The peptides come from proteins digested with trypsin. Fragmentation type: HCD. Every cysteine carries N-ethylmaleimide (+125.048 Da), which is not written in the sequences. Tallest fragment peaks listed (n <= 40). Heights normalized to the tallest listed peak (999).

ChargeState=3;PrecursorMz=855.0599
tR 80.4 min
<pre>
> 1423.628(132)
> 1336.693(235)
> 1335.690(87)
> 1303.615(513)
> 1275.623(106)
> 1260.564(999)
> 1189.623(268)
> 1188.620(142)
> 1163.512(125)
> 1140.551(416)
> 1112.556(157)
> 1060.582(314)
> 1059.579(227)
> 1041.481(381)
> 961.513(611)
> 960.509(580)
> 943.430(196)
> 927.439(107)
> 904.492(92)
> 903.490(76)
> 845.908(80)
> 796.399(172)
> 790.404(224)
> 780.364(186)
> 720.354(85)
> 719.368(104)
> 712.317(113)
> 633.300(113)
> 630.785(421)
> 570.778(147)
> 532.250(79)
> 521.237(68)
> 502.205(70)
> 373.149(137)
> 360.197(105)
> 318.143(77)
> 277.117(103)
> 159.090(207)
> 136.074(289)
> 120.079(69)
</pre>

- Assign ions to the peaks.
  120.079 is imm. F; 136.074 is imm. Y; 318.143 is int. YPG; 360.197 is y4; 532.250 is y6; 570.778 is b9 2+; 630.785 is y12 2+; 633.300 is y7; 712.317 is y13 2+; 780.364 is y8; 796.399 is b6; 927.439 is b7; 943.430 is y9; 1041.481 is b8; 1112.556 is a9; 1140.551 is b9; 1163.512 is y11; 1260.564 is y12; 1275.623 is a10; 1303.615 is b10; 1423.628 is y13

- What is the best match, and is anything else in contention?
    RFLDTYMNVYPGYYFTGDGAGR [0.99]
Further peaks fit a co-eluting peptide: EGWFEVGLANETLSR, charge 2, m/z 854.42; its peaks: 373.149 is b3; 719.368 is y6; 790.404 is y7; 903.490 is y8; 960.509 is y9; 1059.579 is y10; 1188.620 is y11; 1335.690 is y12